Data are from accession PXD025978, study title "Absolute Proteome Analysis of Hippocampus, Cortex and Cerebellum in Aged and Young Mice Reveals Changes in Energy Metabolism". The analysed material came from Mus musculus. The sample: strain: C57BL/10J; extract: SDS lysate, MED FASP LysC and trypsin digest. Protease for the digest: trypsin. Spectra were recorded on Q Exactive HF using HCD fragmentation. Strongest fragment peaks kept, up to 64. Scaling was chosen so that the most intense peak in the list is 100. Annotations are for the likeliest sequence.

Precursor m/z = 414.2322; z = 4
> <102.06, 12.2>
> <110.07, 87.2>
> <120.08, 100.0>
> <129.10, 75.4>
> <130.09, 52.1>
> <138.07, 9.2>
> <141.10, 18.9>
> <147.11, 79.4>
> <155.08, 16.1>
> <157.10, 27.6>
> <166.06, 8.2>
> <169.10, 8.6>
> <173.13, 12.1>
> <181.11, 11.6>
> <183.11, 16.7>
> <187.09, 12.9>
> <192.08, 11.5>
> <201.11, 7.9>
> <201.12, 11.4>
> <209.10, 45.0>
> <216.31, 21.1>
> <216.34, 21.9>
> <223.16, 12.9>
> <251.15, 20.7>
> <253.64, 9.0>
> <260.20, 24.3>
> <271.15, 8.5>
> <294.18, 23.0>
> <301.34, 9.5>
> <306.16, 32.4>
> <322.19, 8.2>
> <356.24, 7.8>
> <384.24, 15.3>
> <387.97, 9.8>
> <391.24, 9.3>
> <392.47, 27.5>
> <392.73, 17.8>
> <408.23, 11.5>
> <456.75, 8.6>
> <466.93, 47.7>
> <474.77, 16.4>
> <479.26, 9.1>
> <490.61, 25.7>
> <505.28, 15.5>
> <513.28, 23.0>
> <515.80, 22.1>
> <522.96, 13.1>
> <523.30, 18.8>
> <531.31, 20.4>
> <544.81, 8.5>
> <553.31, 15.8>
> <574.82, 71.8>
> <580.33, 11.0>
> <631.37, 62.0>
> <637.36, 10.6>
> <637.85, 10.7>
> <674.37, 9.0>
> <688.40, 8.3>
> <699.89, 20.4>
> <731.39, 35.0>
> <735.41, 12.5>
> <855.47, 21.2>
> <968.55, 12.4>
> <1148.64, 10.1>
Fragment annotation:
  120.08 immonium F
  110.07 immonium H
  147.11 y1
  129.10 y1-H2O
  574.82 y10²⁺
  631.37 y11²⁺
  130.09 y1-NH3
  466.93 y12³⁺
  209.10 int(AH)
  306.16 int(PAH)
  157.10 a2
  392.47 y14⁴⁺
  490.61 y13³⁺
  294.18 y2
  251.15 int(HL)
  699.89 y12²⁺
  531.31 y9²⁺
  141.10 int(PA-CO)
  523.30 y14³⁺+i
  392.73 y14⁴⁺+i
  183.11 int(LS-H2O)
  474.77 y8²⁺
  522.96 y14³⁺
  223.16 int(HL-CO)
  735.41 y13²⁺
  102.06 immonium E
  173.13 int(LS-CO)
  181.11 int(AH-CO)
  408.23 y3
  201.12 int(LS)
  1148.64 y10
  479.26 y4
  253.64 b5²⁺
  169.10 int(PA)
  322.19 int(AHL)
Best hit: SPAHLSLIREAANFK
Confidence in the match: 0.99
Modified residues: none; Elemental formula: C74H120N22O21; Mass error: -0.1 ppm; Matched intensity: 72%; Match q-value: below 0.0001; Source protein: Signal recognition particle subunit SRP72 (Srp72, F8VQC1); Position in protein: 443-457; Organism: Mus musculus; Measured neutral mass: 1652.900 Da; Stretches of unproven order: I8-A11